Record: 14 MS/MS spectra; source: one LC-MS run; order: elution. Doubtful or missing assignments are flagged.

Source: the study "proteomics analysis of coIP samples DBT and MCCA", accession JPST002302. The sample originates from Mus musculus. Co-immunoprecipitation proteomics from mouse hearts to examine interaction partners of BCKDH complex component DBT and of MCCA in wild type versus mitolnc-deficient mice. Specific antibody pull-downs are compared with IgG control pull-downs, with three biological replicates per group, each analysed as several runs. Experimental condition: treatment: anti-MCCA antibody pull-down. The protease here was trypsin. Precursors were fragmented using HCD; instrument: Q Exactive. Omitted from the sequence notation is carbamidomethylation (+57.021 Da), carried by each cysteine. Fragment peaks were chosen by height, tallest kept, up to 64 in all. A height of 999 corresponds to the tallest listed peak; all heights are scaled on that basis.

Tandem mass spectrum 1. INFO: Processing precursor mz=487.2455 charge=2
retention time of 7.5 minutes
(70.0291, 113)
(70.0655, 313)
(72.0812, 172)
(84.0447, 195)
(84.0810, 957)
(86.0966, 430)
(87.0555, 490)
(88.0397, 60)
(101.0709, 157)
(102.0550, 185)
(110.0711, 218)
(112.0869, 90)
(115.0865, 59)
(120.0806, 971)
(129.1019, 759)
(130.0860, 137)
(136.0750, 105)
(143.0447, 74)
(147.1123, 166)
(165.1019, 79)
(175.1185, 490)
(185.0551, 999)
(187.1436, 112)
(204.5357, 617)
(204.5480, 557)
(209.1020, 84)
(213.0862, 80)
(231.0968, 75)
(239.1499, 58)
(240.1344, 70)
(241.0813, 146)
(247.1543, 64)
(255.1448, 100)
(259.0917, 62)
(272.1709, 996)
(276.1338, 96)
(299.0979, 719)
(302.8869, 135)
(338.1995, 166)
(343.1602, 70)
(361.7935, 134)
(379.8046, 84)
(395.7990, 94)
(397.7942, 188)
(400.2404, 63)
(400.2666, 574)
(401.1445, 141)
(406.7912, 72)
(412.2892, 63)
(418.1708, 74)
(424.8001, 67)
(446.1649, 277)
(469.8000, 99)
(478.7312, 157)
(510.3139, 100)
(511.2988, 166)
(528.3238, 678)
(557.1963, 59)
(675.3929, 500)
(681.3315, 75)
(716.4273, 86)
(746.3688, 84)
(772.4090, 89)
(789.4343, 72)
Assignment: SN(-nh3)NFQKPR
Probability: 0.75
Observed mass: 972.476 Da
Ion assignments: y1 = 175.1185, y2 = 272.1709, y3 = 400.2666, y4 = 528.3238, y5 = 675.3929, y5²⁺ = 338.1995, y6 = 789.4343, b2 = 185.0551, b3 = 299.0979, b4 = 446.1649, y2-NH3 = 255.1448, y4-H2O = 510.3139, y4-NH3 = 511.2988, y6-NH3 = 772.4090, b5-NH3 = 557.1963, a4 = 418.1708, precursor-NH3²⁺ = 478.7312, int(FQ) = 276.1338, imm P = 70.0655, imm Q-NH3 = 84.0447, imm K-NH3 = 84.0810, imm N = 87.0555, imm Q = 101.0709, imm R-NH3 = 112.0869, imm F = 120.0806

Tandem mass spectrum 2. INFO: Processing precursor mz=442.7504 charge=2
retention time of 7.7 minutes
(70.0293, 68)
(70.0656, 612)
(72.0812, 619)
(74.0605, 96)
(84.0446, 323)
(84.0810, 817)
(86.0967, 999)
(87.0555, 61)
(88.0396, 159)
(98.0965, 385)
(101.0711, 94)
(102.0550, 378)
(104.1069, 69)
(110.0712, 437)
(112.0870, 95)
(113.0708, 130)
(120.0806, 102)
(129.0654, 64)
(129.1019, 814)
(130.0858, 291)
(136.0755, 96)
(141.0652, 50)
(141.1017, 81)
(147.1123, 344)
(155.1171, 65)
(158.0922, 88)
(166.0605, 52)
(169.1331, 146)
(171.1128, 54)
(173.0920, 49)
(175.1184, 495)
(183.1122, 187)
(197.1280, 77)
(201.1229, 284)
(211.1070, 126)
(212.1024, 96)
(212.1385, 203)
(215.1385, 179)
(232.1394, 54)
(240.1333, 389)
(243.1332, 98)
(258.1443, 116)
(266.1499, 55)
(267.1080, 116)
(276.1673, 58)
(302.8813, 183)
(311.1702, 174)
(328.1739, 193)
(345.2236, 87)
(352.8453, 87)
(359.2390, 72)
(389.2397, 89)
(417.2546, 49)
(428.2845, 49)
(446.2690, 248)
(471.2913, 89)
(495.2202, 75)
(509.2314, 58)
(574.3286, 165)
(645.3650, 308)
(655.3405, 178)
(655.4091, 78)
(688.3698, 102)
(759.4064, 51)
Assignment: (+26)-VNAQTAVR
Probability: 0.90
Modifications: an acetaldehyde adduct on the N-terminus
Precursor error: -1.5 ppm
Matched intensity: 31%
Protein match: Myomesin 2 (Myom2, Q14BI5)
Residues: 559-566
Observed mass: 883.486 Da
Order not shown by the fragments: A6-V7
Ion assignments: y1 = 175.1184, y3 = 345.2236, y4 = 446.2690, y5 = 574.3286, y6 = 645.3650, y7 = 759.4064, b2 = 240.1333, b3 = 311.1702, y1-NH3 = 158.0922, a1 = 98.0965, a2 = 212.1385, imm V = 72.0812, imm T = 74.0605, imm Q-NH3 = 84.0446, imm N = 87.0555, imm Q = 101.0711, imm R-NH3 = 112.0870

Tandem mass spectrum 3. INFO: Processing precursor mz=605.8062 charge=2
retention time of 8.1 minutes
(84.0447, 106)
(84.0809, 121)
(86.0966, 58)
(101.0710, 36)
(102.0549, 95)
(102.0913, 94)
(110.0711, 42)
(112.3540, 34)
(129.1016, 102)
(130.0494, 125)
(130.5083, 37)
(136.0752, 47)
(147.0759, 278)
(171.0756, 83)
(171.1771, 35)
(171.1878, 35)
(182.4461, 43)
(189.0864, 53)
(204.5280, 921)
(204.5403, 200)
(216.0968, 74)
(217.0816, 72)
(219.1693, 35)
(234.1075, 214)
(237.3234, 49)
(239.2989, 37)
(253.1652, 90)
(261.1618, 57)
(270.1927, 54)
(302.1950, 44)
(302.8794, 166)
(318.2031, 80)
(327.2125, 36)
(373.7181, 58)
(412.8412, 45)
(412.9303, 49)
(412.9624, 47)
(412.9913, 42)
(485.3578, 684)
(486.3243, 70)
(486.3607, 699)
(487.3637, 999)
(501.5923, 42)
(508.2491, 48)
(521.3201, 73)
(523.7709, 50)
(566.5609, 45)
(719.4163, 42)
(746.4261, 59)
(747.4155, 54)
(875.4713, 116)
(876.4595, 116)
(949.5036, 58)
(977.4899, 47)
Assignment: LRGPPPQ(deam)ETSQ
Probability: 0.65
Observed mass: 1209.598 Da
Ion assignments: y1 = 147.0759, y2 = 234.1075, b2 = 270.1927, b3 = 327.2125, b5 = 521.3201, b5²⁺ = 261.1618, b7 = 747.4155, b8 = 876.4595, b9 = 977.4899, y1-NH3 = 130.0494, y2-H2O = 216.0968, y2-NH3 = 217.0816, b2-NH3 = 253.1652, b10-H2O²⁺ = 523.7709, a7 = 719.4163, a9 = 949.5036, imm E-H2O = 84.0447, imm L/I = 86.0966, imm Q = 101.0710, imm E = 102.0549

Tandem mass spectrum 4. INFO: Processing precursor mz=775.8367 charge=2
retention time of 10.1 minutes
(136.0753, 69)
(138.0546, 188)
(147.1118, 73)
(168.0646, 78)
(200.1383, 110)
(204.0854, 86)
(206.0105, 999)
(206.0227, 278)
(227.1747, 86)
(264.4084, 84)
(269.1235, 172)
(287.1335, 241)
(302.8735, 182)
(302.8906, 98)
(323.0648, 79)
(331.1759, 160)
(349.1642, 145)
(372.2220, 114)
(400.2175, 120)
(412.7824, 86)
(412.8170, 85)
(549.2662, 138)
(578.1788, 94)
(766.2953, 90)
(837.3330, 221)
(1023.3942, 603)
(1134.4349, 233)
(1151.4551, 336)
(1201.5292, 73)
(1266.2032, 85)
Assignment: ATNLQGEAQCECR(me)
Probability: 0.70
Next best: ATNLQGEAQCE(me)CR (confidence 0.20)
Protein match: Myosin-binding protein C, cardiac-type (Mybpc3, O70468)
Residues: 1251-1263
Observed mass: 1549.659 Da
Ion assignments (top candidate): y2 = 349.1642, y5 = 766.2953, y6 = 837.3330, y8 = 1023.3942, y9 = 1151.4551, b3 = 287.1335, b4 = 400.2175, y9-NH3 = 1134.4349, b3-H2O = 269.1235, a4 = 372.2220

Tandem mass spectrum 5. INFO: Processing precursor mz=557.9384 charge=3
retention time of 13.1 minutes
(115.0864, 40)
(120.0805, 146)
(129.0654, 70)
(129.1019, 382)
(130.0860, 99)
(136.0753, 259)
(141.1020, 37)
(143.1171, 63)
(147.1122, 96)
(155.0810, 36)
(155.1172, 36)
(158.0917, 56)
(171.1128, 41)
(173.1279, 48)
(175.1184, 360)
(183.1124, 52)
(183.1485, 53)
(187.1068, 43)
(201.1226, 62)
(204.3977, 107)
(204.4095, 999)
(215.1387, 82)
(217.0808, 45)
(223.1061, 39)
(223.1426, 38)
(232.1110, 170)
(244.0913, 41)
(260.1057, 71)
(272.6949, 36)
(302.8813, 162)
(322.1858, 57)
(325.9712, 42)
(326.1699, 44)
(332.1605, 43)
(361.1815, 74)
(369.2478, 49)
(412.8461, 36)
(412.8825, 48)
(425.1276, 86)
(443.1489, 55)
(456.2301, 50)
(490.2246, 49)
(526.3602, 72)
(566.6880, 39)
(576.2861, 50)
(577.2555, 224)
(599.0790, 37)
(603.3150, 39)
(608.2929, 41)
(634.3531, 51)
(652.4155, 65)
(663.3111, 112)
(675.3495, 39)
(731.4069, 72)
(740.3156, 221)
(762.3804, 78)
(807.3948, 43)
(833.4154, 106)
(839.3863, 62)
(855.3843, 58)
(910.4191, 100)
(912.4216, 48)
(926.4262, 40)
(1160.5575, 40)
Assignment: KM(diox)GVQSVAVYSEADR
Probability: 0.80
Observed mass: 1670.793 Da
Ion assignments: y1 = 175.1184, y3 = 361.1815, y4 = 490.2246, y5 = 577.2555, y6 = 740.3156, y7 = 839.3863, y8 = 910.4191, b6 = 663.3111, b6²⁺ = 332.1605, b7 = 762.3804, b8 = 833.4154, y1-NH3 = 158.0917, imm Y = 136.0753

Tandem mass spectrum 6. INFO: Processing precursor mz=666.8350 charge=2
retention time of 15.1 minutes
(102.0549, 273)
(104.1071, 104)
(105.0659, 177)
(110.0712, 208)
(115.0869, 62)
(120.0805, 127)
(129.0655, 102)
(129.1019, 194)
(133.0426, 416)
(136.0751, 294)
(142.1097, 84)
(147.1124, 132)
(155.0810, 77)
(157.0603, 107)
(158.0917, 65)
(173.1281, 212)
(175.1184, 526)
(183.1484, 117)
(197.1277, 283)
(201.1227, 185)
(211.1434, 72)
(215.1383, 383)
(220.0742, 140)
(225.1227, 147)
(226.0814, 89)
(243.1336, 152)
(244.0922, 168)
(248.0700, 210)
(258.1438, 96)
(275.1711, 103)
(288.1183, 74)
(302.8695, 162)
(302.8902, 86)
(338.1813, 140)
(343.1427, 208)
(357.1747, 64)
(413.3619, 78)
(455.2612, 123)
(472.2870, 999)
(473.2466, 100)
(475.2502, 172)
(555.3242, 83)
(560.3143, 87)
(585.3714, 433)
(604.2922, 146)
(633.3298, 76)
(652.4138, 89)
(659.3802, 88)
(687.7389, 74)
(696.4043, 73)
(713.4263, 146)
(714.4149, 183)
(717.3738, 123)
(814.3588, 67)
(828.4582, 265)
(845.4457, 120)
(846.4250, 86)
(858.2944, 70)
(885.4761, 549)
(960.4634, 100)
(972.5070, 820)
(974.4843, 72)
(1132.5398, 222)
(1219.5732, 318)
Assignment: ISCSGN(deam)QLPTVR
Probability: 0.65
Next best: ISCSGNQ(deam)LPTVR (confidence 0.35)
Protein match: Collagen alpha-3(VI) chain (Col6a3, E9PWQ3)
Residues: 1872-1883
Observed mass: 1331.655 Da
Ion assignments (top candidate): y1 = 175.1184, y4 = 472.2870, y5 = 585.3714, y6 = 713.4263, y7 = 828.4582, y8 = 885.4761, y9 = 972.5070, y10 = 1132.5398, y11 = 1219.5732, b2 = 201.1227, y1-NH3 = 158.0917, y4-NH3 = 455.2612, y6-NH3 = 696.4043, b3-H2O = 343.1427, a2 = 173.1281, int(LP-CO) = 183.1484, int(LP) = 211.1434, int(SC-CO) = 220.0742, int(N(deam)Q) = 244.0922, int(SC) = 248.0700, int(N(deam)QL) = 357.1747, imm C(cam) = 133.0426

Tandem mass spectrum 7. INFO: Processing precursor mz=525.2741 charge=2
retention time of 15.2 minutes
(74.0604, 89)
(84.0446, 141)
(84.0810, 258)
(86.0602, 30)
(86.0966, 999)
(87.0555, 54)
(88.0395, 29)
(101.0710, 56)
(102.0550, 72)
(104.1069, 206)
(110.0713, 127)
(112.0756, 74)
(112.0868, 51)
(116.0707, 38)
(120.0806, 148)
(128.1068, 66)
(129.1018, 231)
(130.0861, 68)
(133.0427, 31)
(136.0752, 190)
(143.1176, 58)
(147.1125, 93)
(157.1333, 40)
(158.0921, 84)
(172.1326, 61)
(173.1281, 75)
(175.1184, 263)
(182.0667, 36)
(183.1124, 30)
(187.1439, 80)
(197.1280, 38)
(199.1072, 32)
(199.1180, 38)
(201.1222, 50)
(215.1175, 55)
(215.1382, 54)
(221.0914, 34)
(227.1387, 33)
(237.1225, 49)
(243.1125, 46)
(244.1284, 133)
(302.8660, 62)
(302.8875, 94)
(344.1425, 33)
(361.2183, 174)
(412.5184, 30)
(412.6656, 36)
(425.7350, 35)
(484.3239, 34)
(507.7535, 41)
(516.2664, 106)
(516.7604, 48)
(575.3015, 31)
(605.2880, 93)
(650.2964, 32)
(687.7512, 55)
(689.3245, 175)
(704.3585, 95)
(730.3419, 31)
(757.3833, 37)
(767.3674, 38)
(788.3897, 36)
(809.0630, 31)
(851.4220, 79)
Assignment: (ac)-RFVEDVSR
Probability: 0.85
Modifications: acetylation on the N-terminus
Precursor error: +3.3 ppm
Matched intensity: 29%
Protein match: Collagen alpha-2(VI) chain (Col6a2, Q02788)
Residues: 869-876
Observed mass: 1048.534 Da
Order not shown by the fragments: E4-D5
Ion assignments: y1 = 175.1184, y3 = 361.2183, y5 = 605.2880, y6 = 704.3585, y7 = 851.4220, b1 = 199.1180, b5 = 689.3245, b6 = 788.3897, y1-NH3 = 158.0921, precursor-H2O²⁺ = 516.2664, precursor-NH3²⁺ = 516.7604, int(VED) = 344.1425, imm E-H2O = 84.0446, imm D = 88.0395, imm E = 102.0550, imm R-NH3 = 112.0868, imm F = 120.0806

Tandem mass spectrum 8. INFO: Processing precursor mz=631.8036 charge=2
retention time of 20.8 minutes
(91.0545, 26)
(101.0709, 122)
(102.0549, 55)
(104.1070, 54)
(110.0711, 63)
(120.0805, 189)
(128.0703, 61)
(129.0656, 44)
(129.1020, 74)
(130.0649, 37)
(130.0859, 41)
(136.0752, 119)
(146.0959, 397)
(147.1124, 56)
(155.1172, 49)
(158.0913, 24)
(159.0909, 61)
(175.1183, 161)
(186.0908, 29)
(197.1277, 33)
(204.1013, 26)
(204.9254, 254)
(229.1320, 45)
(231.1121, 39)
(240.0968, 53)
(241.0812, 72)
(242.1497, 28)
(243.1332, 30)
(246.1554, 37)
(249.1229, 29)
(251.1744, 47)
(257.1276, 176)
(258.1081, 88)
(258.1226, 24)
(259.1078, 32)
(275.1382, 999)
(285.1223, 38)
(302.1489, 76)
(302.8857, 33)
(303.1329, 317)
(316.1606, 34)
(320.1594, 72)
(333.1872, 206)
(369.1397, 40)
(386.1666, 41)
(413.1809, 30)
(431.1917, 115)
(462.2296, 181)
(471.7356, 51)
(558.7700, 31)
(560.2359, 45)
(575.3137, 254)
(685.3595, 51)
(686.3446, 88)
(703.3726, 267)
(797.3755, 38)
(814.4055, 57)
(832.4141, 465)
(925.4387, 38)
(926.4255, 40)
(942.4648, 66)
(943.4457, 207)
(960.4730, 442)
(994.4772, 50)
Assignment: (+26)-EFQEQLESAR
Probability: 0.85
Modifications: an acetaldehyde adduct on the N-terminus
Precursor error: -1.0 ppm
Matched intensity: 69%
Protein match: Methylcrotonoyl-CoA carboxylase subunit alpha, mitochondrial (Mccc1, Q99MR8)
Residues: 219-228
Observed mass: 1261.593 Da
Order not shown by the fragments: E1-F2
Ion assignments: y1 = 175.1183, y2 = 246.1554, y3 = 333.1872, y4 = 462.2296, y5 = 575.3137, y6 = 703.3726, y7 = 832.4141, y8 = 960.4730, b2 = 303.1329, b3 = 431.1917, b4 = 560.2359, y1-NH3 = 158.0913, y2-NH3 = 229.1320, y3-NH3 = 316.1606, y6-H2O = 685.3595, y6-NH3 = 686.3446, y7-H2O = 814.4055, y8-H2O = 942.4648, y8-NH3 = 943.4457, y8-H2O²⁺ = 471.7356, b2-H2O = 285.1223, b3-H2O = 413.1809, a1 = 128.0703, a2 = 275.1382, int(QE-H2O) = 240.0968, int(QL) = 242.1497, int(LE) = 243.1332, int(QE) = 258.1081, int(QEQ) = 386.1666, imm Q = 101.0709, imm E = 102.0549, imm F = 120.0805

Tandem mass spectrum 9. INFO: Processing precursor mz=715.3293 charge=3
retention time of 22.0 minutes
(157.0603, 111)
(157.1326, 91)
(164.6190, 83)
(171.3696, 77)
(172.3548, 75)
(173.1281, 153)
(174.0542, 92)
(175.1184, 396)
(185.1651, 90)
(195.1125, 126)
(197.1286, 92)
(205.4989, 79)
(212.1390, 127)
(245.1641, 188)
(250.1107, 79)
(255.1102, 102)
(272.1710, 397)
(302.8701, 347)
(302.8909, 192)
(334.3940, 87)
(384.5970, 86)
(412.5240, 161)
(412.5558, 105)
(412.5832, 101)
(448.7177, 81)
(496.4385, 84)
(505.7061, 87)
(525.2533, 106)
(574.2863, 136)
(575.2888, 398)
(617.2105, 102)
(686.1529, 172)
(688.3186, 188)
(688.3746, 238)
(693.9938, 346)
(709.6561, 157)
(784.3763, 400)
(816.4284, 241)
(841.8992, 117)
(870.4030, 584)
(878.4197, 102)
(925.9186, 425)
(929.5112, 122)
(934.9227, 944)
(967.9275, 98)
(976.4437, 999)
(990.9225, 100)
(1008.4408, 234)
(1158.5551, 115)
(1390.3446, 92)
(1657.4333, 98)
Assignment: KM(ox)EGDLNEMEIQLSQANR, carrying a sodium ion in place of a proton (+21.982 Da) at an undetermined site
Probability: 0.55
Next best: KMEGDLNEM(ox)EIQLSQANR, carrying a sodium ion in place of a proton (+21.982 Da) at an undetermined site (confidence 0.35)
Observed mass: 2142.966 Da
Ion assignments (top candidate): y1 = 175.1184, y5 = 575.2888, y6 = 688.3746, y7 = 816.4284, y8 = 929.5112, y13²⁺ = 784.3763, y14²⁺ = 841.8992, y15²⁺ = 870.4030, y16²⁺ = 934.9227, y17²⁺ = 1008.4408, y16-H2O²⁺ = 925.9186, y17-CH4SO²⁺ = 976.4437, b2-CH4SO = 212.1390, precursor-CH4SO³⁺ = 693.9938, precursor-NH3³⁺ = 709.6561

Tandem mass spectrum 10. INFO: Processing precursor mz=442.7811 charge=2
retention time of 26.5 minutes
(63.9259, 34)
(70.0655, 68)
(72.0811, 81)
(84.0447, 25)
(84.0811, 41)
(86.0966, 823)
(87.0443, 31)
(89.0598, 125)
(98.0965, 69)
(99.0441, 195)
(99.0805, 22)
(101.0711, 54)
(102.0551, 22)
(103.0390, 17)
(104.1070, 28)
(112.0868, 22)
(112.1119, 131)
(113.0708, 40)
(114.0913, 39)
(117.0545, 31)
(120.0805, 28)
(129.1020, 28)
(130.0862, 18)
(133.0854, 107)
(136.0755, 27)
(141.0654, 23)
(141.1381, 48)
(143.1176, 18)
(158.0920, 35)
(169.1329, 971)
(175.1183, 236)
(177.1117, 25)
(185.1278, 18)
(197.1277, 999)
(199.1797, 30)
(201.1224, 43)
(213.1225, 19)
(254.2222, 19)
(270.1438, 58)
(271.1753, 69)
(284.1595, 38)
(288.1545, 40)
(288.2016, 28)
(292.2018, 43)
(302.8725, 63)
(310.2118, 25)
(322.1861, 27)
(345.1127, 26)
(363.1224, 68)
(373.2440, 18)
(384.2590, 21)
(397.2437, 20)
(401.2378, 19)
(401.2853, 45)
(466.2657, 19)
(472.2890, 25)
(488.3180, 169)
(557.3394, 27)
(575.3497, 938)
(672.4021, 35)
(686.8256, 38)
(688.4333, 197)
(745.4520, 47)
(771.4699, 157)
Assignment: (+26)-LGISSLIR
Probability: 0.80
Observed mass: 883.548 Da
Ion assignments: y1 = 175.1183, y2 = 288.2016, y3 = 401.2853, y4 = 488.3180, y5 = 575.3497, y6 = 688.4333, y7 = 745.4520, b2 = 197.1277, b3 = 310.2118, b4 = 397.2437, y1-NH3 = 158.0920, y2-NH3 = 271.1753, y3-NH3 = 384.2590, y5-H2O = 557.3394, b3-H2O = 292.2018, b5-H2O = 466.2657, a1 = 112.1119, a2 = 169.1329, int(IS) = 201.1224, int(ISS-H2O) = 270.1438, int(ISS) = 288.1545, int(ISSL) = 401.2378, imm L/I = 86.0966, imm R-NH3 = 112.0868

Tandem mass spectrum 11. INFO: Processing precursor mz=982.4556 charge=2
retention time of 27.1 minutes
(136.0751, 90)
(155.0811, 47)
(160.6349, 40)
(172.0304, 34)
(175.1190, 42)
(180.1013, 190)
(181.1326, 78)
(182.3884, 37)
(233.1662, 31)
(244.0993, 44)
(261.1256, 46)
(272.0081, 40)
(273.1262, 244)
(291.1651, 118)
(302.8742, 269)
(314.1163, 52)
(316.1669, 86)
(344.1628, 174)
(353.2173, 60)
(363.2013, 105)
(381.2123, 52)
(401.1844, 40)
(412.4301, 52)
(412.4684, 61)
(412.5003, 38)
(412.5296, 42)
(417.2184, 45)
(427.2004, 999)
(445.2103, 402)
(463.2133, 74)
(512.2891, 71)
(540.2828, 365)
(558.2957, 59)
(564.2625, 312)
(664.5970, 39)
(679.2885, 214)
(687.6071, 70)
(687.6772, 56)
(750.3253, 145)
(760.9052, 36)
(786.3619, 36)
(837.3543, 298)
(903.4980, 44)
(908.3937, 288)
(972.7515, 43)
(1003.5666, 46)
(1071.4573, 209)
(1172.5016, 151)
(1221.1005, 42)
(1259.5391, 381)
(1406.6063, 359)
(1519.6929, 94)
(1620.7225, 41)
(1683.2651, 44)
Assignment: (fo)-LMATLFSTYASADTGDSGK
Probability: 0.90
Modifications: formylation on the N-terminus
Precursor error: +4.4 ppm
Matched intensity: 73%
Protein match: Myosin-6 (Myh6, Q02566)
Residues: 617-635
Observed mass: 1962.897 Da
Order not shown by the fragments: L1-M2, G15-D16, S17-K19
Ion assignments: y3 = 291.1651, y5 = 463.2133, y6 = 564.2625, y7 = 679.2885, y8 = 750.3253, y9 = 837.3543, y10 = 908.3937, y11 = 1071.4573, y12 = 1172.5016, y13 = 1259.5391, y14 = 1406.6063, y15 = 1519.6929, y16 = 1620.7225, b2 = 273.1262, b3 = 344.1628, b4 = 445.2103, b5 = 558.2957, b4-H2O = 427.2004, b5-H2O = 540.2828, a3 = 316.1669, a4 = 417.2184, imm Y = 136.0751

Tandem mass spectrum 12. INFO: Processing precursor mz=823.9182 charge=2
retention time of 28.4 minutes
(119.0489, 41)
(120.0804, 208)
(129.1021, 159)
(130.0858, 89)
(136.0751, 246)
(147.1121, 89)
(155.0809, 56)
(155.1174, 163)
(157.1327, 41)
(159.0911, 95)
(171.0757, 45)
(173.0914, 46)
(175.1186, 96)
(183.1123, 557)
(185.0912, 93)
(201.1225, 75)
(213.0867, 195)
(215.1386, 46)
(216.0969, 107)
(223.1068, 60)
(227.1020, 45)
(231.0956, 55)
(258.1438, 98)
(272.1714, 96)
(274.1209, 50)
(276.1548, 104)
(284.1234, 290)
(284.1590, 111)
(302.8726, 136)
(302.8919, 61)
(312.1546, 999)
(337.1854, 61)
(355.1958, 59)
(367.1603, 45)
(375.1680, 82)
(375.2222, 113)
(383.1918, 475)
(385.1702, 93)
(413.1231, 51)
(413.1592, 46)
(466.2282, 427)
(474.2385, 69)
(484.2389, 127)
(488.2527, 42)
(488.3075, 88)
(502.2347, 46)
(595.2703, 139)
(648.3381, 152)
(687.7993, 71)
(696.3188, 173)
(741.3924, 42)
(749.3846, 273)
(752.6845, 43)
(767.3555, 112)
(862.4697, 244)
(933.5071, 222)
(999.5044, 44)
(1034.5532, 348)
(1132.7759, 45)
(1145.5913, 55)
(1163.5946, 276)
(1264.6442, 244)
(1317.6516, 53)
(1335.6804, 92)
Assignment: (+26)-VGEATETALTCLVEK
Probability: 0.90
Modifications: an acetaldehyde adduct on the N-terminus
Precursor error: -0.9 ppm
Matched intensity: 75%
Observed mass: 1645.822 Da
Order not shown by the fragments: V1-G2
Ion assignments: y1 = 147.1121, y2 = 276.1548, y3 = 375.2222, y4 = 488.3075, y5 = 648.3381, y6 = 749.3846, y7 = 862.4697, y8 = 933.5071, y9 = 1034.5532, y10 = 1163.5946, y11 = 1264.6442, y12 = 1335.6804, b2 = 183.1123, b3 = 312.1546, b4 = 383.1918, b5 = 484.2389, b10 = 999.5044, y1-H2O = 129.1021, y1-NH3 = 130.0858, y2-H2O = 258.1438, y10-H2O = 1145.5913, b5-H2O = 466.2282, b6-H2O = 595.2703, b7-H2O = 696.3188, b8-H2O = 767.3555, a2 = 155.1174, a3 = 284.1590, a4 = 355.1958, int(AT-H2O) = 155.0809, int(AT) = 173.0914, int(TE-H2O) = 213.0867, int(LT) = 215.1386, int(TE) = 231.0956, int(CL) = 274.1209, int(LTC) = 375.1680, int(TCLV) = 474.2385, int(LTCL) = 488.2527, int(CLVE) = 502.2347

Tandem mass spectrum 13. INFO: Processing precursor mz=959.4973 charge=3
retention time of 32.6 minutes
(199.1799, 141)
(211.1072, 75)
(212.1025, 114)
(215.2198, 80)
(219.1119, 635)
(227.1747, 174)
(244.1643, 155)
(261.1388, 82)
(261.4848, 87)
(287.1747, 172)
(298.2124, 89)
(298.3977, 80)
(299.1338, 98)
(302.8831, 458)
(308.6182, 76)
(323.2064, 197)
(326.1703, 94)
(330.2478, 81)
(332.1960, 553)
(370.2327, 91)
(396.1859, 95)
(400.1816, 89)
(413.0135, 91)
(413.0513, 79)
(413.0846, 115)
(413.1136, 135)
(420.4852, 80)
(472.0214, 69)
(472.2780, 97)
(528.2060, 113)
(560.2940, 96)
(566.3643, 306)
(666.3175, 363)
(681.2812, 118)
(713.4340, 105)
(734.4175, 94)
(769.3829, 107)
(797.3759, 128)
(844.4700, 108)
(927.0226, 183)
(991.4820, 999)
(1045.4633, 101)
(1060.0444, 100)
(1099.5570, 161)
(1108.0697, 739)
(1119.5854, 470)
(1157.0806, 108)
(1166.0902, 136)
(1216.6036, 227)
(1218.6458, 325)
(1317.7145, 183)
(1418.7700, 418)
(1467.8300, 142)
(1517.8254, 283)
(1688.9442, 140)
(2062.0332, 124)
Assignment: FAILTDPNSNDGLVTVVKPIDFETNR selected as M+1
Probability: 0.55
Next best: FAILTDPNSN(deam)DGLVTVVKPIDFETNR (confidence 0.15); FAILTDPN(deam)SNDGLVTVVKPIDFETNR (confidence 0.10)
Observed mass: 2875.470 Da (M+1 peak)
Ion assignments (top candidate): y5 = 666.3175, y8 = 991.4820, y9 = 1119.5854, y9²⁺ = 560.2940, y10 = 1218.6458, y11 = 1317.7145, y12 = 1418.7700, y13 = 1517.8254, y15²⁺ = 844.4700, y20²⁺ = 1108.0697, b2 = 219.1119, b3 = 332.1960, y20-NH3²⁺ = 1099.5570, y21-NH3²⁺ = 1157.0806, int(IL-CO) = 199.1799, int(PN) = 212.1025, int(IL) = 227.1747, int(AIL) = 298.2124, int(PNS) = 299.1338, int(PID) = 326.1703, int(NDGL) = 400.1816, int(PNSND) = 528.2060

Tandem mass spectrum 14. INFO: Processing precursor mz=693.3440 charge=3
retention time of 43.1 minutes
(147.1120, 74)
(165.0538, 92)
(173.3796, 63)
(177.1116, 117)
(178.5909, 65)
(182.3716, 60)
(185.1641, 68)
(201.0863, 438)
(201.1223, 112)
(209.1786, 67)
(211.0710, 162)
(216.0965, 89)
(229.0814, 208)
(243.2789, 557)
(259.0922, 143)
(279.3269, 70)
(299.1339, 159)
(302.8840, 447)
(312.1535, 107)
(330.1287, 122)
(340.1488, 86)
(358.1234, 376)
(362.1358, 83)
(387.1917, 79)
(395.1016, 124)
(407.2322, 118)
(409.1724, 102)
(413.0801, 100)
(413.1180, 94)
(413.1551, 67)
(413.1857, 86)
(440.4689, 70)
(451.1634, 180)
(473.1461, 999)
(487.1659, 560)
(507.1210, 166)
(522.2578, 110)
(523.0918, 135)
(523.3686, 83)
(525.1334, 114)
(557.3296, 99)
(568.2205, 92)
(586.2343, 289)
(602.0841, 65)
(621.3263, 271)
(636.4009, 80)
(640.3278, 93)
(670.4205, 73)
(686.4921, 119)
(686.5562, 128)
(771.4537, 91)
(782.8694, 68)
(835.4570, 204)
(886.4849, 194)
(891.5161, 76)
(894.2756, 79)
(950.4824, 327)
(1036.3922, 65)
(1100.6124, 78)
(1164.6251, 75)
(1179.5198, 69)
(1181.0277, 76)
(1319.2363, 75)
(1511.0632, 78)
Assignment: (ac)-DAEEVISQTIDTIVDM(ox)IK
Probability: 0.90
Modifications: acetylation on the N-terminus and oxidation on M16
Precursor error: -1.7 ppm
Matched intensity: 40%
Protein match: Collagen alpha-1(VI) chain (Col6a1, Q04857)
Residues: 222-239
Observed mass: 2077.010 Da
Order not shown by the fragments: D1-A2, I6-Q8, T9-I10, T12-I13, M16-I17
Ion assignments: y1 = 147.1120, y3 = 407.2322, y4 = 522.2578, y5 = 621.3263, y7 = 835.4570, y8 = 950.4824, y10 = 1164.6251, b2 = 229.0814, b3 = 358.1234, b4 = 487.1659, b5 = 586.2343, y5-CH4SO = 557.3296, y7-CH4SO = 771.4537, y8-CH4SO = 886.4849, y10-CH4SO = 1100.6124, b2-H2O = 211.0710, b5-H2O = 568.2205, a2 = 201.0863, a3 = 330.1287, int(VDM(ox)) = 362.1358